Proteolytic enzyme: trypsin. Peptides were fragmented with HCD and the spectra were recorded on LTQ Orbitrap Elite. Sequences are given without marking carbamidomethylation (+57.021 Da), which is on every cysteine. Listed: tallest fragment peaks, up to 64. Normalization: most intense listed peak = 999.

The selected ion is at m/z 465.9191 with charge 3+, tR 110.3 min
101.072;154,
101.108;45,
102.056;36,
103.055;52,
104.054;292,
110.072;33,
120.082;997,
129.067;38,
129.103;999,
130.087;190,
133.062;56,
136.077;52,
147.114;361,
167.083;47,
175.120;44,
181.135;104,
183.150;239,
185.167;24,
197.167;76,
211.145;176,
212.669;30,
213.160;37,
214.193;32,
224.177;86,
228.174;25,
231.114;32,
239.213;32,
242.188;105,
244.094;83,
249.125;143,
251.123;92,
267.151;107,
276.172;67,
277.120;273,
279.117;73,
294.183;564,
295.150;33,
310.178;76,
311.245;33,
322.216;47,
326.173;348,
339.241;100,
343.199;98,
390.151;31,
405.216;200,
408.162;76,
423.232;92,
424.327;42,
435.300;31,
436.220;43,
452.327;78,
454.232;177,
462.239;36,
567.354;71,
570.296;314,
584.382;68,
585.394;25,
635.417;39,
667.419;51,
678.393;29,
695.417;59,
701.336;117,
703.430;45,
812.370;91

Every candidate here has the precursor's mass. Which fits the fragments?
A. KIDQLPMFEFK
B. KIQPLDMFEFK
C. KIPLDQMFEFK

KIPLDQMFEFK, option C.

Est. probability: 99%
Ion assignments:
y_1 147.114
y_2 294.183
y_4 570.296
y_5 701.336
b_2 242.188
b_3 339.241
b_4 452.327
b_5 567.354
b_6 695.417
y_1-H2O 129.103
y_1-NH3 130.087
y_2-H2O 276.172
y_3-H2O 405.216
y_6-NH3 812.370
b_2-H2O 224.177
b_3-NH3 322.216
b_4-NH3 435.300
b_6-NH3 678.393
a_1 101.108
a_2 214.193
a_3 311.245
a_6 667.419
IP-CO internal 183.150
IP internal 211.145
DQ internal 244.094
FE-CO internal 249.125
MF-CO internal 251.123
FE internal 277.120
MF internal 279.117
PLD internal 326.173
MFE-H2O internal 390.151
MFE internal 408.162
PLDQ internal 454.232
Imm-Q 101.072
Imm-E 102.056
Imm-M 104.054
Imm-F 120.082